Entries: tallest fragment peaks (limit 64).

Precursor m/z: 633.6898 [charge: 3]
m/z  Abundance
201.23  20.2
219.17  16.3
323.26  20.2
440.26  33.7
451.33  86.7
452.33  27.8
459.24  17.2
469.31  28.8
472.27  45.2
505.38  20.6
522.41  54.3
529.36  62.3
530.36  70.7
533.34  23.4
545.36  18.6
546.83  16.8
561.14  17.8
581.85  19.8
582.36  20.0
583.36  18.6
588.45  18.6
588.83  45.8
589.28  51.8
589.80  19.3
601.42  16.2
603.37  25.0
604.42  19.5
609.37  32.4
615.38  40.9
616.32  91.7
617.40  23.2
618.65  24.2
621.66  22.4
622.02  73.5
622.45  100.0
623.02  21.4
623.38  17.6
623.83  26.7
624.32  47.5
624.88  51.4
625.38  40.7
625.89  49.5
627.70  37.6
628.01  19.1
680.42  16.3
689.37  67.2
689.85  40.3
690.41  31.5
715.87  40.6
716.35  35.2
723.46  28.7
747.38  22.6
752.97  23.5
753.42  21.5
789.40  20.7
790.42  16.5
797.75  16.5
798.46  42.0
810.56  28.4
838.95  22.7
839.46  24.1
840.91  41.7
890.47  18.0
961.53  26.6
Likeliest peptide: [+304.2054]-INAWTAQSNSAK[+304.2054]
Match confidence: 0.99
Modified residues: an iTRAQ 8-plex tag on the N-terminus and an iTRAQ 8-plex tag on K12
Chemical formula: C69[13C]14H135N23[15N]2O25
Calculated monoisotopic mass: 1898.0471 Da
Mass error: +0.2 ppm
Matched intensity: 26%
Species: Rattus norvegicus
Measured neutral mass: 1898.048 Da
Order not shown by the fragments: I1-A3
Interpreted peaks: 451.33 (y1) | 452.33 (y1 13C) | 505.38 (y7 2+ or y2-NH3) | 522.41 (y2) | 545.36 (b7 2+) | 589.28 (b8 2+) | 603.37 (b3) | 609.37 (y3) | 627.70 (prec-H2O 3+) | 680.42 (b10-H2O 2+) | 689.37 (b10 2+) | 723.46 (y4) | 789.40 (b4) | 810.56 (y5) | 890.47 (b5) | 961.53 (b6)

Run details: The origin of the sample is Rattus norvegicus. Recorded for this sample: strain: Sprague Dawley; material: primary neonatal cardiomyocytes; treatment: anti-Flag immunoprecipitation; medium: DMEM/F12 with 10% fetal bovine serum; mixed conditions: 3 Flag-MEF2A transfected and 3 non-transfected control IPs. Proteins were proteolysed with trypsin. Fragment spectra were generated by CID and measured on Orbitrap Fusion. Fragment masses are of low resolution, good to about 0.5 m/z.